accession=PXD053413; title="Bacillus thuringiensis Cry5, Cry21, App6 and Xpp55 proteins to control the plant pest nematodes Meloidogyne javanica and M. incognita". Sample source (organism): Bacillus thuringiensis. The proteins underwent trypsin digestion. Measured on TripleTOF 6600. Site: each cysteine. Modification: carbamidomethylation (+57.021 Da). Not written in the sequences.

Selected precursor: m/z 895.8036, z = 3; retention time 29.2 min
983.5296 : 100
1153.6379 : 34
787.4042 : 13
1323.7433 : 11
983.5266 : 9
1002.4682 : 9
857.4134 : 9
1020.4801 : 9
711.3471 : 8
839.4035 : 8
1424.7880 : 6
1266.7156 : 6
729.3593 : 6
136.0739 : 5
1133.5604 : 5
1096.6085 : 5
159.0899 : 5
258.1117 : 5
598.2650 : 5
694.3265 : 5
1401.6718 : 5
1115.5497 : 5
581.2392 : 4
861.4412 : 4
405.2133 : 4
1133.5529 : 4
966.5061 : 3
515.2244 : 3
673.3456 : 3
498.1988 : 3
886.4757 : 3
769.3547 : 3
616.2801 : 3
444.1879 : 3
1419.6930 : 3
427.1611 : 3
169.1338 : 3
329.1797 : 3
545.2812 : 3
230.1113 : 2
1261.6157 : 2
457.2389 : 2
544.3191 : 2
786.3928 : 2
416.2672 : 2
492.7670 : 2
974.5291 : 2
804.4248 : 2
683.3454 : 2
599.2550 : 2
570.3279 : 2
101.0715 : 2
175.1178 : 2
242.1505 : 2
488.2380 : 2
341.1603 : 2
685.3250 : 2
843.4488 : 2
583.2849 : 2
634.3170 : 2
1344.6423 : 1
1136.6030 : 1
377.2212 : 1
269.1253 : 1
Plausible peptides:
1. QEWATIGAYIQTGLGLPVNEQQLR (0.99)
Modifications: none
Formula: C120H189N33O37
Calculated mass: 2684.3922 Da
Explained intensity: 60%
Cleavages seen: 20 of 23
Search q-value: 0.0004
Precursor neutral mass: 2684.389 Da
Order taken from the database: Q1-E2, N19-E20, Q22-L23
Assigned peaks: [(1153.64, "y10"), (787.40, "y6"), (1323.74, "y12"), (983.53, "y8"), (1002.47, "b9-H2O"), (857.41, "b8"), (1020.48, "b9"), (711.35, "b6-H2O"), (839.40, "b8-H2O"), (1424.79, "y13"), (1266.72, "y11"), (729.36, "b6"), (136.07, "Imm-Y"), (1133.56, "b10"), (1096.61, "y9"), (159.09, "Imm-W"), (258.11, "b2"), (598.27, "b5-H2O"), (1401.67, "b13-H2O"), (1115.55, "b10-H2O"), (405.21, "YIQ internal"), (966.51, "y8-NH3"), (515.22, "b4"), (498.20, "b4-NH3"), (886.48, "y7"), (769.35, "b7-NH3"), (616.28, "b5"), (444.19, "b3"), (1419.69, "b13"), (427.16, "b3-NH3"), (329.18, "TGLG internal"), (230.11, "a2"), (1261.62, "b11"), (544.32, "y4"), (786.39, "b7"), (416.27, "y3"), (599.26, "b5-NH3"), (101.07, "a1"), (175.12, "y1"), (242.15, "IQ internal"), (1344.64, "b12-H2O"), (1136.60, "y10-NH3")]